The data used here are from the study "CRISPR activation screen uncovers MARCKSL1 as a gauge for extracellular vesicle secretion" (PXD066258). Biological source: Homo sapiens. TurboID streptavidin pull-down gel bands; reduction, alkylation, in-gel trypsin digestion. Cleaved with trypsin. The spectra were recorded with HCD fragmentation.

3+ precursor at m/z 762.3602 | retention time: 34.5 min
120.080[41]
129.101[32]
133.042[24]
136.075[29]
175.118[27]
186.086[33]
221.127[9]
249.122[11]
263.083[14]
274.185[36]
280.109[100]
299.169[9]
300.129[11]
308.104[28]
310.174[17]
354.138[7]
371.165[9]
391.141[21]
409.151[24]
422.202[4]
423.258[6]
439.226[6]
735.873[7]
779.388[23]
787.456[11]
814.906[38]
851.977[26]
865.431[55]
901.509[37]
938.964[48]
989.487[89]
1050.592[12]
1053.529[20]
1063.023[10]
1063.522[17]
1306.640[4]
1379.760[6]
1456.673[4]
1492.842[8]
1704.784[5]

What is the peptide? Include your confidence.
C(cam)FTFTASFNRPNLYYEVR
ID confidence: 0.99

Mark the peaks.
175.118 is y1, 274.185 is y2, 1053.529 is y8, 735.873 is y11²⁺, 779.388 is y12²⁺, 814.906 is y13²⁺, 865.431 is y14²⁺, 938.964 is y15²⁺, 989.487 is y16²⁺, 1063.023 is y17²⁺, 308.104 is b2, 409.151 is b3, 1306.640 is y10-NH3, 391.141 is b3-H2O, 133.042 is a1, 280.109 is a2, 221.127 is internal-FT-CO, 249.122 is internal-FT, 120.080 is immonium F, 136.075 is immonium Y, 1063.522 is y17²⁺ isotope

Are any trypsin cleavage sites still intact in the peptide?
No, none.

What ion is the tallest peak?
m/z 280.109, ion a2, the first 2 residues (CF), charge 1+, minus CO.